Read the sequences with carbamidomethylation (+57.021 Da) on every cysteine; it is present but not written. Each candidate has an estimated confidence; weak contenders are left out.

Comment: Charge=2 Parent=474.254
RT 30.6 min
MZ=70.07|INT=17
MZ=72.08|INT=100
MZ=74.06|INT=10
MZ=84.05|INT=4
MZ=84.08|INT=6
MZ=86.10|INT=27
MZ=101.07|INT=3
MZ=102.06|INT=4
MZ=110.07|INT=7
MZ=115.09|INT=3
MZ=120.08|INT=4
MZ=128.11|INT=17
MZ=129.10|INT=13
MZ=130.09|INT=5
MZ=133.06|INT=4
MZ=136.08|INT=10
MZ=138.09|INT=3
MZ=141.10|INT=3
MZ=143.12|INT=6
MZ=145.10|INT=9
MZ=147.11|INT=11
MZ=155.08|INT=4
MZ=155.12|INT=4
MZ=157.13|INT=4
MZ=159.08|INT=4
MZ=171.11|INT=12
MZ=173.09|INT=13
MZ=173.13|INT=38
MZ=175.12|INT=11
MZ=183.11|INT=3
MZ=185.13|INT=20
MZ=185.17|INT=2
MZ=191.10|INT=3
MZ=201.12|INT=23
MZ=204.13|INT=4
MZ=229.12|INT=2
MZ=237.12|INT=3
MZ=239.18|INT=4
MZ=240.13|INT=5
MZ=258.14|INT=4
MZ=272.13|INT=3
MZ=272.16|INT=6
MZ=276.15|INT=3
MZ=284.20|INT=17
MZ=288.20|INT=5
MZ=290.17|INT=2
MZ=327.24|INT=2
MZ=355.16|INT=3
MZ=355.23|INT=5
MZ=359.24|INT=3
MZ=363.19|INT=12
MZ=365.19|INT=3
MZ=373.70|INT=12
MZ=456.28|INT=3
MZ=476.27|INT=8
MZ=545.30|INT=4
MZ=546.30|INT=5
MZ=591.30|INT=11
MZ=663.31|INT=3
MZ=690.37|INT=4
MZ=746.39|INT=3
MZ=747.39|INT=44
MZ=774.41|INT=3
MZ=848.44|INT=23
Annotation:
y(1) +K	147.11
y(2) +E	276.15
y(3) +S	363.19
y(4) +I	476.27
y(5) +D	591.30
y(6) +V	690.37
y(7) +G	747.39
y(8) +T	848.44
b(2) +VT	201.12
b(3) +G	258.14
y(1)-H2O	129.10
y(1)-NH3	130.09
b(2)-H2O	183.11
b(3)-H2O	240.13
a(2)	173.13
int TG	159.08
int DI	229.12
int GVD	272.13
imm. V	72.08
imm. T	74.06
imm. E-H2O	84.05
imm. K-NH3	84.08
imm. L/I	86.10
imm. E	102.06
Assignment: VTGVDISEK - secure, 99%
Formula: C40H70N10O16
Intensity explained: 60%
Bonds covered: 8 of 8
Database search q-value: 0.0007
Observed mass: 946.493 Da
Order not fixed by the main ion series: none

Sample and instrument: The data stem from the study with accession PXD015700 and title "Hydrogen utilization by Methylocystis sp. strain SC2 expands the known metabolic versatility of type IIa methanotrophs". Organism(s): Methylocystis hydrogenophila. The study tests whether the type IIa methanotroph Methylocystis sp. strain SC2 can use hydrogen together with methane to raise biomass and protein yield. Cultures were grown at different CH4/O2 ratios with or without added H2, and their proteomes were compared by label-free proteomics. Proteins were subjected to digestion with trypsin. Tandem mass spectra were obtained on Q Exactive.